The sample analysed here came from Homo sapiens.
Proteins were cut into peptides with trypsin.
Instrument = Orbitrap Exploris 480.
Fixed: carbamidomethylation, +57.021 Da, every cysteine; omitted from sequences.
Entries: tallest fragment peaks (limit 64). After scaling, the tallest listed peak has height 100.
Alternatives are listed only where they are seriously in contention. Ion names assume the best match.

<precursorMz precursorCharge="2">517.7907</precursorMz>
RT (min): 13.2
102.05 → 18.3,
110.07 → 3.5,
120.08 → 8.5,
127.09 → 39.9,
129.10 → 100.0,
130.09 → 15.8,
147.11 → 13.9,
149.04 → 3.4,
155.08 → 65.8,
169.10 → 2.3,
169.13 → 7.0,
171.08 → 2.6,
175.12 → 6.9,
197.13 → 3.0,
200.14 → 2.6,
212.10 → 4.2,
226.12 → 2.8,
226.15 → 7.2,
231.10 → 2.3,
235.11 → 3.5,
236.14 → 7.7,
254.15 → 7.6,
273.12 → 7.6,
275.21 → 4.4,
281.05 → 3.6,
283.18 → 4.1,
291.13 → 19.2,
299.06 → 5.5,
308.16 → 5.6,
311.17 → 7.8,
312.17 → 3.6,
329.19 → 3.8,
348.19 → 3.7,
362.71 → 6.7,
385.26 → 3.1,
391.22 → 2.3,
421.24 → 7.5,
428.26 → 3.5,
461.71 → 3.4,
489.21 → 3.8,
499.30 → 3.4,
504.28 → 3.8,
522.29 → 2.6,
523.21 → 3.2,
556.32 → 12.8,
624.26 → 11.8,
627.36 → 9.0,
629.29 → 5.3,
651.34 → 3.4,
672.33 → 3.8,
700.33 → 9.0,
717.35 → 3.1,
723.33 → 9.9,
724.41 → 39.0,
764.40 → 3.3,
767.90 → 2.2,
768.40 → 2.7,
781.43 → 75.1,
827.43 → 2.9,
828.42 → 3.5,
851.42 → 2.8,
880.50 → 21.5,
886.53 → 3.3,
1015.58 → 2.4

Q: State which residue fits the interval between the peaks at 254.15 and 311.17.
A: Gap: 57.02 | Match: glycine (G) | Residue mass: 57.02

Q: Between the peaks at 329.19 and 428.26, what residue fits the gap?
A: The distance between the peaks is 99.07, which fits the residue mass of valine (V), 99.07.

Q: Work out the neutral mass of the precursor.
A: 1033.567 Da, calculated as (m/z − 1.00728) × 2.

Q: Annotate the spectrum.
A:
- a2, 127.09
- b2, 155.08
- int PA, 169.10
- int PV-CO, 169.13
- y1, 175.12
- int PV, 197.13
- int GPA, 226.12
- a3, 226.15
- b3-H2O, 236.14
- b3, 254.15
- a4, 283.18
- b4, 311.17
- y3-NH3, 312.17
- y3, 329.19
- y8^2, 362.71
- y9^2, 391.22
- y4, 428.26
- y5, 499.30
- y6, 556.32
- y7, 627.36
- y8, 724.41
- y9-NH3, 764.40
- y9, 781.43
- y10, 880.50

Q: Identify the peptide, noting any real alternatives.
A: GPVGPAGAVGPR (prob. 0.99)

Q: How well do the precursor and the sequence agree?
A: From the calculated m/z, 517.7907, an error of 0.0 ppm follows.

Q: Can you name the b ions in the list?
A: b2, b3 and b4.

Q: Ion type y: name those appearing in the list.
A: y1, y3, y4, y5, y6, y7, y8, y9 and y10.

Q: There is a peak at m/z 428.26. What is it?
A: The ion at m/z 428.26 is y4, corresponding to the last 4 residues (VGPR), charge 1+.